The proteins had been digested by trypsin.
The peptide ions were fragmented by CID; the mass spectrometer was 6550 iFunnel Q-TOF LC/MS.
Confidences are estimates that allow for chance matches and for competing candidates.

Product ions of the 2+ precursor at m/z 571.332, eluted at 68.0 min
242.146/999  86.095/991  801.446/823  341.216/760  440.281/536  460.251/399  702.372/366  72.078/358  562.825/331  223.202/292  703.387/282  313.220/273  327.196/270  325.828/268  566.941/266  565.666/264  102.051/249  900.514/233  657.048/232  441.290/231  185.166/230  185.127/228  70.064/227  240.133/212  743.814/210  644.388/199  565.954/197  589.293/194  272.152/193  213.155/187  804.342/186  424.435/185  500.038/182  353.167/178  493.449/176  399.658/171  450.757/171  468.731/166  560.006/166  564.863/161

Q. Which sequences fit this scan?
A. GALVVLEGLDR - almost certain

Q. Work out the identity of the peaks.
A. 460.251 (y4+); 589.293 (y5+); 702.372 (y6+); 801.446 (y7+); 900.514 (y8+); 450.757 (y8++); 242.146 (b3+); 341.216 (b4+); 440.281 (b5+); 313.220 (a4+); 562.825 (precursor-NH3++); 185.127 (int AL); 72.078 (imm(V)); 86.095 (imm(L/I))